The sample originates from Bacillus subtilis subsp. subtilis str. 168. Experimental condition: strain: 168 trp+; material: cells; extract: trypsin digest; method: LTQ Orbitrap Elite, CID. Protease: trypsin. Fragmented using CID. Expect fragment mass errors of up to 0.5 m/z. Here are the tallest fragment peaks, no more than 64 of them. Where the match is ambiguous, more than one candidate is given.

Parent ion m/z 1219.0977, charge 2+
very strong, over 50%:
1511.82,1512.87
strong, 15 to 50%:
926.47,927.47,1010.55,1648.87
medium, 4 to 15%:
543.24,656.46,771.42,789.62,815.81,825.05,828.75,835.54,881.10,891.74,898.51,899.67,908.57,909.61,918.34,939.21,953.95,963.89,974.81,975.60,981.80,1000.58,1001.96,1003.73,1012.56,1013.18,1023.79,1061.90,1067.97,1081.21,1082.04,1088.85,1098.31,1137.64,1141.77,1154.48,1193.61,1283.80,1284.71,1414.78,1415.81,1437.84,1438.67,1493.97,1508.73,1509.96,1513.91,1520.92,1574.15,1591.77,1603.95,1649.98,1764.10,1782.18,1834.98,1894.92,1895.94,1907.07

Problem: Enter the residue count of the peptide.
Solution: 23 residues.

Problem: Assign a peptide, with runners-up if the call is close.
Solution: VGFDIAADHPMGPEASWLEVAPK (prob. 99%)

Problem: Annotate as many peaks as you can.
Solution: 1511.82 y_14; 1512.87 y_14 13C; 926.47 b_9; 1648.87 y_15; 927.47 b_9 13C; 898.51 a_9; 1067.97 y_20^2; 1649.98 y_15 13C; 1437.84 b_14; 1508.73 b_15; 789.62 b_8; 1012.56 b_19^2; 953.95 y_18^2; 918.34 y_17^2; 1000.58 y_9; 1764.10 y_16; 1154.48 b_11; 1088.85 b_21-H2O^2; 1283.80 y_12; 1834.98 y_17; 1193.61 b_12-H2O; 1284.71 y_12 13C; 1414.78 y_13; 1894.92 b_18; 1438.67 b_14 13C; 908.57 b_9-H2O; 825.05 y_15^2; 1895.94 b_18 13C; 543.24 y_5; 1415.81 y_13 13C; 771.42 b_8-H2O

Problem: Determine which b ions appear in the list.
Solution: b8, b9, b11, b14, b15, b18 and b19.

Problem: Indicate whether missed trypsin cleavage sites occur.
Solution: No, none.

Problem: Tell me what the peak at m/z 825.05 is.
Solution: Assignment for m/z 825.05: y_15^2, i.e. the last 15 residues (HPMGPEASWLEVAPK), charge 2+.

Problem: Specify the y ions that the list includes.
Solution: y5, y9, y12, y13, y14, y15, y16, y17, y18 and y20.